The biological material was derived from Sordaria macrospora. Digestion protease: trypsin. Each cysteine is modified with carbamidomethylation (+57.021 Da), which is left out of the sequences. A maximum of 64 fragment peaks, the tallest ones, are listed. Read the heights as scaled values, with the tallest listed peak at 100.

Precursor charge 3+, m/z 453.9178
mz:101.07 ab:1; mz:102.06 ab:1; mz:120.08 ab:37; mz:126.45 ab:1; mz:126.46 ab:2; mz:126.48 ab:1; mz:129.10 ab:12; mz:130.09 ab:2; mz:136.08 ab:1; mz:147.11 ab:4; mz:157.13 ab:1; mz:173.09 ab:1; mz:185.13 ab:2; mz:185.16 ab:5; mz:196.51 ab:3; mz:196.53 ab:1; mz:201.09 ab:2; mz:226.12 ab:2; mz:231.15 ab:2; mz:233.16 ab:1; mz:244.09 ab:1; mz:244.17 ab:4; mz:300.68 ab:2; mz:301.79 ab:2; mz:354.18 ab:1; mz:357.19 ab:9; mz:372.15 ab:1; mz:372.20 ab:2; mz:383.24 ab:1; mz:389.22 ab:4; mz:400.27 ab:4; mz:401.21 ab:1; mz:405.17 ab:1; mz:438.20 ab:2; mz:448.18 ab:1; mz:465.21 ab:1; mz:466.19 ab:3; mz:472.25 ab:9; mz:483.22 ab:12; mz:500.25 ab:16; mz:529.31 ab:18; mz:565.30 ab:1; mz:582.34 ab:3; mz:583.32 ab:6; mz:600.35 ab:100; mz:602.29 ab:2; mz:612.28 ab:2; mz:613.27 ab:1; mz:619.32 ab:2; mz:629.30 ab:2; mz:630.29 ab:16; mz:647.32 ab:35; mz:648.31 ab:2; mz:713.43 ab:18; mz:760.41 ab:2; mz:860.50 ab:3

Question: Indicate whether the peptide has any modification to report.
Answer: No, nothing to report.

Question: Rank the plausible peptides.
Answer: KNEQFIAERPK (prob. 99%)

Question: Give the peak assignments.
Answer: 101.07 [Q immonium]; 102.06 [E immonium]; 120.08 [F immonium]; 129.10 [y1-H2O]; 130.09 [y1-NH3]; 147.11 [y1]; 157.13 [internal IA-CO]; 173.09 [internal AE-CO]; 185.13 [internal IA]; 201.09 [internal AE]; 226.12 [b2-NH3]; 244.09 [internal NE]; 244.17 [y2]; 300.68 [y5++]; 354.18 [b3-H2O]; 372.20 [b6-NH3++]; 383.24 [y3-NH3]; 400.27 [y3]; 472.25 [a4]; 483.22 [b4-NH3]; 500.25 [b4]; 529.31 [y4]; 582.34 [y5-H2O]; 583.32 [y5-NH3]; 600.35 [y5]; 619.32 [a5]; 629.30 [b5-H2O]; 630.29 [b5-NH3]; 647.32 [b5]; 713.43 [y6]; 760.41 [b6]; 860.50 [y7]

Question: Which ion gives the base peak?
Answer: The peak at m/z 600.35 belongs to y5, i.e. the last 5 residues (AERPK), charge 1+.

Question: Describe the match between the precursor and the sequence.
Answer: Calculation gives m/z 453.9175, hence an error of +0.7 ppm.

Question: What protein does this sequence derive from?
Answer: NUP133 protein (SMACR_06181, A0A8S8ZYP3), residues 723 to 733.